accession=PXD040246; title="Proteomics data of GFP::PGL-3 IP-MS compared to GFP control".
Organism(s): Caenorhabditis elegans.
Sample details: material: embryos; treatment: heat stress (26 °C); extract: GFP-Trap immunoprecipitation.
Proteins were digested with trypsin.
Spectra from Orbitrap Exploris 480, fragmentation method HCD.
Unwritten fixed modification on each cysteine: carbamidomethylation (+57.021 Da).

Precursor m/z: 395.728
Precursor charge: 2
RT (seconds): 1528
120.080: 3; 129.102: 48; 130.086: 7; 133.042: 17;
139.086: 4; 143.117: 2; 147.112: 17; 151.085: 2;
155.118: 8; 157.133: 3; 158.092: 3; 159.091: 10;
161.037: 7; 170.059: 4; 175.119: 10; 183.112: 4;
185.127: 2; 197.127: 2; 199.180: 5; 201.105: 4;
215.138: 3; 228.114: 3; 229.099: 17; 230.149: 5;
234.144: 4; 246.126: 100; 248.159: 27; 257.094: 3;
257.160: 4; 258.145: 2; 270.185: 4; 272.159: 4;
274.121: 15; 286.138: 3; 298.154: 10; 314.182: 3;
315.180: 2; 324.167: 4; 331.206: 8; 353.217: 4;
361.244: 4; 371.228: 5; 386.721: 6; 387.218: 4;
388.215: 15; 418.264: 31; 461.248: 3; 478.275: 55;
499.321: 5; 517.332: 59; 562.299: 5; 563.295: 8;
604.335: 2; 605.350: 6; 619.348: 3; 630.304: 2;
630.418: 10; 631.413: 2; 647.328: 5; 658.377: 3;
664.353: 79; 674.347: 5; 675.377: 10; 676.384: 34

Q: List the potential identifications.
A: {"CIVGLTK": "99%"}

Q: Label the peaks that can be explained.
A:
147.112	y1
248.159	y2
361.244	y3
418.264	y4
517.332	y5
630.418	y6
274.121	b2
129.102	y1-H2O
130.086	y1-NH3
230.149	y2-H2O
499.321	y5-H2O
133.042	a1
246.126	a2
386.721	precursor-H2O++
387.218	precursor-NH3++
197.127	int. LT-H2O
215.138	int. LT
272.159	int. GLT
371.228	int. VGLT

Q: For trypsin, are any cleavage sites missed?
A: Missed sites: 0.